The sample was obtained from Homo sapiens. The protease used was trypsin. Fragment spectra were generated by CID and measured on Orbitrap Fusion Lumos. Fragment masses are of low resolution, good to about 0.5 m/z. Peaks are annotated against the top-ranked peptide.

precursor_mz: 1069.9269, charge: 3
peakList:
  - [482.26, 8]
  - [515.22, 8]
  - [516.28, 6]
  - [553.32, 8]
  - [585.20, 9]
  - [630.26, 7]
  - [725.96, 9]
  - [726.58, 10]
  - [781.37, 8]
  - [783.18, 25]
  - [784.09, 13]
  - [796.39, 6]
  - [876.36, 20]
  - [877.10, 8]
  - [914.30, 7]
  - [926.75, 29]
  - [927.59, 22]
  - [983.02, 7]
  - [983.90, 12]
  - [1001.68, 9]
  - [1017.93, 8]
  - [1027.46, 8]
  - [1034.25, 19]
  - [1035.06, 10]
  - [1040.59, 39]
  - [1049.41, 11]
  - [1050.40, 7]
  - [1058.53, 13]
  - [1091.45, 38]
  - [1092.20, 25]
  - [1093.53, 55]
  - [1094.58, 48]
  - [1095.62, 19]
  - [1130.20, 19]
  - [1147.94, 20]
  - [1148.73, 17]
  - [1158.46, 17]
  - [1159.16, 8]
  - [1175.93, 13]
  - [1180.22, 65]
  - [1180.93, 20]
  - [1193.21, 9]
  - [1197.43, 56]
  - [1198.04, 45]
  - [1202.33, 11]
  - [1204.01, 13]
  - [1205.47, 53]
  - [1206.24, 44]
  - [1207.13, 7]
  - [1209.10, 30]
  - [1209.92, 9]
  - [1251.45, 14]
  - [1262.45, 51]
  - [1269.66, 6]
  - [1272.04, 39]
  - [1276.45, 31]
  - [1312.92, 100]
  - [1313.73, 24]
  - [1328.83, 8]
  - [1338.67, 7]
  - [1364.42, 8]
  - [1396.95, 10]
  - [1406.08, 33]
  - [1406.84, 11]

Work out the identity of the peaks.
y4 482.26; y5 553.32; b5 585.20; y12²⁺ 725.96; b7-H2O 781.37; y13²⁺ 783.18; y8 796.39; y14²⁺ 876.36; b8 914.30; y15²⁺ 926.75; y16²⁺ 983.02; b9 1027.46; b16²⁺ 1058.53; y18²⁺ 1091.45; y11 1093.53; y11 13C 1094.58; y19²⁺ 1147.94; y20²⁺ 1205.47; b21-H2O²⁺ 1269.66; b12-H2O 1338.67

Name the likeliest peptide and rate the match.
LGDLWTLDIDTLTWNK(+229.16)PSLSGVAPLPR (confident, 99%)